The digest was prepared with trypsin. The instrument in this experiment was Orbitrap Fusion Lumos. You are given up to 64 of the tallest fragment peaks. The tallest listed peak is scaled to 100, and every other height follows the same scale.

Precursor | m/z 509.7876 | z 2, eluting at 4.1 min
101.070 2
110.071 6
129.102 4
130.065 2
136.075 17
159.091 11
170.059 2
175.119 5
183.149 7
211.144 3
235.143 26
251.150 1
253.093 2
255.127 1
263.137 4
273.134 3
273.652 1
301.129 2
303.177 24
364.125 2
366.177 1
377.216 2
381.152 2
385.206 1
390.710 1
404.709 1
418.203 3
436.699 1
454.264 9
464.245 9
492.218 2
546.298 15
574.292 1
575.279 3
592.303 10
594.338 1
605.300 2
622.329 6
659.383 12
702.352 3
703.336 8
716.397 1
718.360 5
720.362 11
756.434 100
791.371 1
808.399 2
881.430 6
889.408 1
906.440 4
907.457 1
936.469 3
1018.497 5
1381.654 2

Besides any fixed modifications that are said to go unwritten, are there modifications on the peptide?
None to report.

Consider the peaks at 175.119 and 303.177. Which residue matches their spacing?
Taking the difference yields 128.058, in agreement with glutamine (Q), residue mass 128.059.

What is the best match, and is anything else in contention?
YVPLKDQR
Confidence in the match: confident, 99%
Next best: none close

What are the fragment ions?
175.119 → y1
303.177 → y2
418.203 → y3
546.298 → y4
273.652 → y4(2+)
659.383 → y5
756.434 → y6
263.137 → b2
716.397 → b6
235.143 → a2
183.149 → int. PL-CO
211.144 → int. PL
454.264 → int. PLKD
101.070 → imm. Q
136.075 → imm. Y

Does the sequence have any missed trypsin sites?
Yes: after K5 (1 in all).

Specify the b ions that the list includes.
b2 and b6.

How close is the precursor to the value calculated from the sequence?
Theory gives m/z 509.7876; the error is then -0.1 ppm.

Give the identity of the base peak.
The annotation at m/z 756.434 is y6, which stands for the last 6 residues (PLKDQR), charge 1+.